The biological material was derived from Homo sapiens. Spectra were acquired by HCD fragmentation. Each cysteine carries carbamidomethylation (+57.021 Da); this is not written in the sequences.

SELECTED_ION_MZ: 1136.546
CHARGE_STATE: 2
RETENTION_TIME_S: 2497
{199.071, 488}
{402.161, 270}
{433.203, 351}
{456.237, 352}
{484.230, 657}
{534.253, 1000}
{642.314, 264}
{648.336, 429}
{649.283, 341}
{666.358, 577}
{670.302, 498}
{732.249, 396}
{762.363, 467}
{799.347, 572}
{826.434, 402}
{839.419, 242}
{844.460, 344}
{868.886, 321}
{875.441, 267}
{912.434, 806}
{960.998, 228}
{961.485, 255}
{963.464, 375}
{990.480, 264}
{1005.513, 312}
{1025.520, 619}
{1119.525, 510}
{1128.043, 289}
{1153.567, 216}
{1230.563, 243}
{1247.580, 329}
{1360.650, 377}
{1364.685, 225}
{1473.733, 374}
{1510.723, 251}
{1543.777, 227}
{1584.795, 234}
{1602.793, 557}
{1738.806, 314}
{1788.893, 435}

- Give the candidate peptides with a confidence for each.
  AFQHWELIQEDILDTGNDK
How sure: very high, 99%

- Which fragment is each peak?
  433.20 = y(4); 456.24 = a(4); 484.23 = b(4); 534.25 = y(5); 642.31 = a(5); 649.28 = y(6); 670.30 = b(5); 762.36 = y(7); 799.35 = b(6); 875.44 = y(8); 912.43 = b(7); 963.46 = y(16)++; 990.48 = y(9); 1025.52 = b(8); 1119.53 = y(10); 1128.04 = p-NH3++; 1153.57 = b(9); 1230.56 = y(11)-NH3; 1247.58 = y(11); 1360.65 = y(12); 1473.73 = y(13); 1510.72 = b(12); 1584.80 = y(14)-H2O; 1602.79 = y(14); 1788.89 = y(15)

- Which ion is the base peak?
  m/z 534.253 corresponds to y(5), i.e. the last 5 residues (TGNDK), charge 1+.

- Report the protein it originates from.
  Neurotensin/neuromedin N (NTS, P30990), residues 115 to 133.

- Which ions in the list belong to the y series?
  y4, y5, y6, y7, y8, y9, y10, y11, y12, y13, y14, y15 and y16.

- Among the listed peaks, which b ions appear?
  b4, b5, b6, b7, b8, b9 and b12.